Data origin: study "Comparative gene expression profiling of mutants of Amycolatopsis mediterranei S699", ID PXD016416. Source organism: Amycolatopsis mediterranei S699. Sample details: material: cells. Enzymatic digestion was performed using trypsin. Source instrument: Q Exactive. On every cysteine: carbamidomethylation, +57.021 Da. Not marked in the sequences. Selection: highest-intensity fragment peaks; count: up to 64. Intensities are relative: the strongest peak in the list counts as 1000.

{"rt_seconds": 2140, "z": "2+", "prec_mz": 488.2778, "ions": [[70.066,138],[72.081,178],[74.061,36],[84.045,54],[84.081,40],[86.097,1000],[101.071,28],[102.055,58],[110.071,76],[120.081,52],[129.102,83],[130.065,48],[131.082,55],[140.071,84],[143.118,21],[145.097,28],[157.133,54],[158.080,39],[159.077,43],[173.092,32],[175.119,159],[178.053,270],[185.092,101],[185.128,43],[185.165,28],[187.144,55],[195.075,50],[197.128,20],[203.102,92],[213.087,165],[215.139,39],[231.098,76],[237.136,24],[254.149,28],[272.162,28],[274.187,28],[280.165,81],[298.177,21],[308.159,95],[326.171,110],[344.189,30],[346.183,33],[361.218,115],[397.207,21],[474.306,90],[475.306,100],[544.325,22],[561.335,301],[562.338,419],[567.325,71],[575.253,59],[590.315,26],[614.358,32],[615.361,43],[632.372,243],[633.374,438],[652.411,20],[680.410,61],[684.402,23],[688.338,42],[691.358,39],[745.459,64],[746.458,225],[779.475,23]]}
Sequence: ETLASLSVR [near certain, 99%]
Molecular formula: C41H74N12O15 | Theoretical neutral mass: 974.5397 Da | Share of listed intensity explained: 52% | Protein match: ABC transport system ATP-binding protein (RAM_13125, A0A9R0U826) | Residues: 124-132 | Organism: Amycolatopsis mediterranei | Neutral mass: 974.541 Da
Interpreted peaks: 175.12 is y1, 274.19 is y2, 361.22 is y3, 474.31 is y4, 561.34 is y5, 632.37 is y6, 745.46 is y7, 231.10 is b2, 344.19 is y3-NH3, 614.36 is y6-H2O, 213.09 is b2-H2O, 326.17 is b3-H2O, 397.21 is b4-H2O, 102.06 is a1, 203.10 is a2, 131.08 is int AS-CO, 157.13 is int LA-CO, 159.08 is int AS, 185.13 is int LA, 187.14 is int TL-CO, 197.13 is int TL-H2O, 215.14 is int TL, 254.15 is int LAS-H2O, 272.16 is int LAS, 72.08 is V immonium, 74.06 is T immonium, 84.05 is E-H2O immonium, 86.10 is L/I immonium